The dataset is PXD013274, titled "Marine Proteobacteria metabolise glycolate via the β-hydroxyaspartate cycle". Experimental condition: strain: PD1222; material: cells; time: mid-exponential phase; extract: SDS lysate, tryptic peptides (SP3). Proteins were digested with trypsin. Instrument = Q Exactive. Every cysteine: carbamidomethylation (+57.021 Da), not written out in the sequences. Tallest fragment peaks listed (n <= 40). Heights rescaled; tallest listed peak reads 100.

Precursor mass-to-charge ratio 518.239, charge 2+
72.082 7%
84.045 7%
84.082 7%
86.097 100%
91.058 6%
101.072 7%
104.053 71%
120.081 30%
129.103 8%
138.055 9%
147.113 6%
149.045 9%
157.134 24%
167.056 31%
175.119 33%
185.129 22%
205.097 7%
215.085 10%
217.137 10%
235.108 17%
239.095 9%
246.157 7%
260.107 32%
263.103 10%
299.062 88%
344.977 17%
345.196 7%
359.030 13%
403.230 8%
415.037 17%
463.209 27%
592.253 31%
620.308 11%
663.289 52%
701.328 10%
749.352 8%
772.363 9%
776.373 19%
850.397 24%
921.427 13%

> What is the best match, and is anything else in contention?
AGMLAEGACR
Estimated confidence: almost certain, 99%

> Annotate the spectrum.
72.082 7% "?"
84.045 7% "imm. E-H2O"
84.082 7% "?"
86.097 100% "imm. L/I"
91.058 6% "?"
101.072 7% "a2"
104.053 71% "imm. M"
120.081 30% "?"
129.103 8% "?"
138.055 9% "?"
147.113 6% "?"
149.045 9% "?"
157.134 24% "int(LA-CO)"
167.056 31% "?"
175.119 33% "y1"
185.129 22% "int(LA)"
205.097 7% "?"
215.085 10% "?"
217.137 10% "?"
235.108 17% "?"
239.095 9% "?"
246.157 7% "?"
260.107 32% "b3"
263.103 10% "?"
299.062 88% "?"
344.977 17% "?"
345.196 7% "?"
359.030 13% "?"
403.230 8% "?"
415.037 17% "?"
463.209 27% "y4"
592.253 31% "y5"
620.308 11% "?"
663.289 52% "y6"
701.328 10% "b8"
749.352 8% "?"
772.363 9% "?"
776.373 19% "y7"
850.397 24% "?"
921.427 13% "?"

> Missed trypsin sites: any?
None.